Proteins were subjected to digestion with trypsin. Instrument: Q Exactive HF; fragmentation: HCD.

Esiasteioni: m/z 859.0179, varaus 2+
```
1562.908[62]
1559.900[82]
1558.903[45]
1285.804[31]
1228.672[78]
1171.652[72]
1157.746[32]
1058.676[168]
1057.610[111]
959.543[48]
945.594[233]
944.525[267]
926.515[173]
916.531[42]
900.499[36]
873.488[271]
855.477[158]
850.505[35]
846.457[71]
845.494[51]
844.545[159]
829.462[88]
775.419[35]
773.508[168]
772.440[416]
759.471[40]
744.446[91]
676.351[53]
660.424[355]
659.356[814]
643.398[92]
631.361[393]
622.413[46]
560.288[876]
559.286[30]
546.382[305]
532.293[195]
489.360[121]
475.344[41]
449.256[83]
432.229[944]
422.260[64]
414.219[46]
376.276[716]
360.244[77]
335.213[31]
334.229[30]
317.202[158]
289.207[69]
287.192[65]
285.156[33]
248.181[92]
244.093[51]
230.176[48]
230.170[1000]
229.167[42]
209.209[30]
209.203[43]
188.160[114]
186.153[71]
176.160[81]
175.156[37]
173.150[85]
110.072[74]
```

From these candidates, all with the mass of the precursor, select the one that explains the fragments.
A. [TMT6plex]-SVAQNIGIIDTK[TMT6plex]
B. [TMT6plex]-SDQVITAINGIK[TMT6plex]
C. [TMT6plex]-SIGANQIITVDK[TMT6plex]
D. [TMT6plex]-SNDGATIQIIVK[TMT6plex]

(B)

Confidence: 0.99
Annotated peaks: 230.170 [intact tag]; 244.093 [internal DQ]; 285.156 [internal ING]; 289.207 [a1]; 317.202 [b1]; 376.276 [y1]; 414.219 [b2-18]; 432.229 [b2]; 489.360 [y2]; 532.293 [a3]; 546.382 [y3]; 560.288 [b3]; 631.361 [a4]; 659.356 [b4]; 660.424 [y4]; 744.446 [a5]; 772.440 [b5]; 773.508 [y5]; 844.545 [y6]; 845.494 [a6]; 850.505 [precursor-17^2]; 855.477 [b6-18]; 873.488 [b6]; 916.531 [a7]; 926.515 [b7-18]; 944.525 [b7]; 945.594 [y7]; 1057.610 [b8]; 1058.676 [y8]; 1157.746 [y9]; 1171.652 [b9]; 1228.672 [b10]; 1285.804 [y10]